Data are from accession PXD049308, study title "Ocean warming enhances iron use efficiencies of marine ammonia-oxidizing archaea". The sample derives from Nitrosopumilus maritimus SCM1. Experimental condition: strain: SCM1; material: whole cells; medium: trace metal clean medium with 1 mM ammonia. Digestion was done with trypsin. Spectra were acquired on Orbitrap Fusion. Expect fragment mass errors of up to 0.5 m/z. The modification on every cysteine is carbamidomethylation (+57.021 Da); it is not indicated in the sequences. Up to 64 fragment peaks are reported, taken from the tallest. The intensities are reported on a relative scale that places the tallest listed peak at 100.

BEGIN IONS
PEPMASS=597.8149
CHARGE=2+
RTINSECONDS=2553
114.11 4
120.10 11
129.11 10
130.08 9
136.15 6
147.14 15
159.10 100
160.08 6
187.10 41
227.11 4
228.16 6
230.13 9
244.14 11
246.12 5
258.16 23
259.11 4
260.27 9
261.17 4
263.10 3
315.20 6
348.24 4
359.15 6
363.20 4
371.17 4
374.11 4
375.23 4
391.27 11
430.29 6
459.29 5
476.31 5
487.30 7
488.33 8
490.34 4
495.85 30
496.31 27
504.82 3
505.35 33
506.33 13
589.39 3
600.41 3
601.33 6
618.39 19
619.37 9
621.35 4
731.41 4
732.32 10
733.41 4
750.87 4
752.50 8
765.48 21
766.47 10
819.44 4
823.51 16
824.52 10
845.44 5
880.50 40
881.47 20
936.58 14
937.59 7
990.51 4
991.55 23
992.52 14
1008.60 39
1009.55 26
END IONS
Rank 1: SVQDFINMIK
Confidence in the match: firm
Formula: C53H87N13O16S | Calculated monoisotopic mass: 1193.6114 Da | Mass error: +3.2 ppm | Explained intensity: 68% | Bonds covered: 8 of 9 | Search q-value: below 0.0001 | Source protein: GTP cyclohydrolase III (gch3, A9A632) | Taxon: Nitrosopumilus maritimus | Observed mass: 1193.615 Da | Order taken from the database: S1-V2
Matched peaks: 120.10 [Imm-F], 129.11 [y1-H2O], 147.14 [y1], 159.10 [a2], 187.10 [b2], 260.27 [y2], 315.20 [b3], 391.27 [y3], 430.29 [b4], 487.30 [y4-H2O], 488.33 [y4-NH3], 495.85 [y8-H2O++], 504.82 [y8++], 505.35 [y4], 506.33 [y4 13C], 600.41 [y5-H2O], 601.33 [y5-NH3], 618.39 [y5], 619.37 [y5 13C], 765.48 [y6], 766.47 [y6 13C], 880.50 [y7], 881.47 [y7 13C], 990.51 [y8-H2O], 991.55 [y8-NH3], 992.52 [y8-NH3 13C], 1008.60 [y8], 1009.55 [y8 13C]